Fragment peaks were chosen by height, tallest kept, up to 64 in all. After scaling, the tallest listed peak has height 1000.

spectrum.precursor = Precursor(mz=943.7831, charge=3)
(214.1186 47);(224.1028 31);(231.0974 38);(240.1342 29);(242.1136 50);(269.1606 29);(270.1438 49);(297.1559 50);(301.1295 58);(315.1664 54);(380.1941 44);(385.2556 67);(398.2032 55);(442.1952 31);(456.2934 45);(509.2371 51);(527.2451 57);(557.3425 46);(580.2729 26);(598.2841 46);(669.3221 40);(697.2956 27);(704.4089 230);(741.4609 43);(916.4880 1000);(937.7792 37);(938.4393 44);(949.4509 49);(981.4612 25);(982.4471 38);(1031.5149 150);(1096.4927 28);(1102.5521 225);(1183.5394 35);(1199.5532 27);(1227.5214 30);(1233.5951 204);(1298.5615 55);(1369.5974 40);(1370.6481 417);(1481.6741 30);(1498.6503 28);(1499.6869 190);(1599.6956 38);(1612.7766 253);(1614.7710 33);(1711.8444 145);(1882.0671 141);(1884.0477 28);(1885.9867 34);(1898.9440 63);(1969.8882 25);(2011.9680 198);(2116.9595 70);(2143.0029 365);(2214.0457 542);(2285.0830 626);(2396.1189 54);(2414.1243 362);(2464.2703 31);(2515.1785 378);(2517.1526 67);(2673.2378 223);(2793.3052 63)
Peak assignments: b3 214.1186, TE internal 231.0974, TAP internal 270.1438, b4-H2O 297.1559, NW internal 301.1295, b4 315.1664, LEH internal 380.1941, y3 385.2556, b5-H2O 398.2032, y4 456.2934, b6-H2O 527.2451, y5 557.3425, b7-H2O 598.2841, b8-H2O 669.3221, y6 704.4089, y8 916.4880, parent-H2O 3+ 937.7792, y9 1031.5149, y10 1102.5521, b12-H2O 1199.5532, y11 1233.5951, y12 1370.6481, y13-H2O 1481.6741, y13 1499.6869, y14 1612.7766, y15 1711.8444, y17 2011.9680, y18 2143.0029, y19 2214.0457, y20 2285.0830, y21-H2O 2396.1189, y21 2414.1243, y22 2515.1785, y24 2673.2378
Best hit: GVGTTEAAMNWVLEHMADPDFTAPLR (confidence 0.99)
Modifications: none | Formula: C124H189N33O39S2 | Mass error: +0.5 ppm | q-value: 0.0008 | Protein match: Ubiquitin carboxyl-terminal hydrolase (NEMVEDRAFT_v1g78936, A7REZ3) | Protein positions: 625-650 | Taxon: Nematostella vectensis | Observed mass: 2828.327 Da | Order taken from the database: G1-V2, N10-W11, P19-D20, P24-R26

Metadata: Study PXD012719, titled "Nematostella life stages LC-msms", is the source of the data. In terms of species, the sample is from Nematostella vectensis. Proteins were subjected to digestion with trypsin. The instrument was Q Exactive. Multiply charged fragments may be listed at their singly charged m/z, since the data were charge-deconvoluted.